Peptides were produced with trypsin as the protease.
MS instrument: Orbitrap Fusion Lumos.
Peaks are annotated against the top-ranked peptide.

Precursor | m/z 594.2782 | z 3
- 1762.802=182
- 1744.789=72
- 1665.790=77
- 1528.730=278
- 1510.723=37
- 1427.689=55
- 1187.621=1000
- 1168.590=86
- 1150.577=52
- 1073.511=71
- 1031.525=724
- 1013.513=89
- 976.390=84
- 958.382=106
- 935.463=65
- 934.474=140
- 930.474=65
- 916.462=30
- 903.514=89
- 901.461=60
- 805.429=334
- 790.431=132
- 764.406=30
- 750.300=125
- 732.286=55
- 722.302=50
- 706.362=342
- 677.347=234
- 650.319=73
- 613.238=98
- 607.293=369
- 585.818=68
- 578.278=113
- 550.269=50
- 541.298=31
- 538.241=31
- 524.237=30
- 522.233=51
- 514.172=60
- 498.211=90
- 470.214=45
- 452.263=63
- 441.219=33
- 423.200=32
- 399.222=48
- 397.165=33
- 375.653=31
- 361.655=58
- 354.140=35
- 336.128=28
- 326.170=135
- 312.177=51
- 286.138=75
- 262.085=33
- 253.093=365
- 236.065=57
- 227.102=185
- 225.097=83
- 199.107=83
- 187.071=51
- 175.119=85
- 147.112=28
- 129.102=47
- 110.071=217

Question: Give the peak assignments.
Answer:
* 110.071 = imm. H
* 175.119 = y1
* 199.107 = internal PE-CO
* 225.097 = a2
* 227.102 = internal PE
* 253.093 = b2
* 262.085 = internal TC[+57.0215]
* 326.170 = internal PEV
* 336.128 = b3-H2O
* 354.140 = b3
* 375.653 = b6++
* 397.165 = internal C[+57.0215]VH
* 498.211 = internal HTC[+57.0215]V
* 514.172 = b4
* 550.269 = y4
* 607.293 = y5
* 613.238 = b5
* 706.362 = y6
* 722.302 = a6
* 732.286 = b6-H2O
* 750.300 = b6
* 805.429 = y7
* 916.462 = y8-H2O
* 934.474 = y8
* 958.382 = b8-H2O
* 976.390 = b8
* 1013.513 = y9-H2O
* 1031.525 = y9
* 1150.577 = y10-H2O
* 1168.590 = y10
* 1427.689 = y12
* 1510.723 = y13-H2O
* 1528.730 = y13
* 1665.790 = y14

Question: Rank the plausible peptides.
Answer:
* DHTC[+57.0215]VHPEVVGNFNR, 99%

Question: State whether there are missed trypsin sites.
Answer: It has none.

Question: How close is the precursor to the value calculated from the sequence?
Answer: Referenced to the computed m/z of 594.2776, the error is +0.9 ppm.